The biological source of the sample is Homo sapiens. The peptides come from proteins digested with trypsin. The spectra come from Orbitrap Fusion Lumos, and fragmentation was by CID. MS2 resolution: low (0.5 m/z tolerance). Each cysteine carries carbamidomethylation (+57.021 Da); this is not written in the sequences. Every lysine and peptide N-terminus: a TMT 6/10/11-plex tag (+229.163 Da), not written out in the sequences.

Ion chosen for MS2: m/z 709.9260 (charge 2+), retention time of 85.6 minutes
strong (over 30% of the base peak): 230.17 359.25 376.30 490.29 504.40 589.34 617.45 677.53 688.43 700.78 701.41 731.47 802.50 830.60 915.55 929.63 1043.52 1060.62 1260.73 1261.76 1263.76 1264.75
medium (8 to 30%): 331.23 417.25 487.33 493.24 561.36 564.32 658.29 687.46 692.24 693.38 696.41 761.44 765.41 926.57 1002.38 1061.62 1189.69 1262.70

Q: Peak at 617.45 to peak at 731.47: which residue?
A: The gap amounts to 114.02; the matching residue is asparagine (N) at residue mass 114.04.

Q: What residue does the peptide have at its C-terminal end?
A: K (lysine).

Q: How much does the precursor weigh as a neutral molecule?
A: In daltons, 1417.837, from (m/z − 1.00728) × 2.

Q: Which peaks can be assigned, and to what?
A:
y1 +K 376.30
y2 +Q 504.40
y3 +L 617.45
y4 +N 731.47
y5 +V 830.60
y6 +V 929.63
y7 +M 1060.62
b1 +E 359.25
b2 +M 490.29
b3 +V 589.34
b4 +V 688.43
b5 +N 802.50
b6 +L 915.55
b7 +Q 1043.52
y2-NH3 487.33
a1 331.23
a3 561.36
prec-H2O^2 701.41
y7+i 1061.62

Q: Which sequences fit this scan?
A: EMVVNLQK (very high, 99%)

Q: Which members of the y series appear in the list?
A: y1, y2, y3, y4, y5, y6 and y7.

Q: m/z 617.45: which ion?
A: The peak at m/z 617.45 is assigned to y3, which represents the last 3 residues (LQK), charge 1+.

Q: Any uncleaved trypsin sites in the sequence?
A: No missed sites.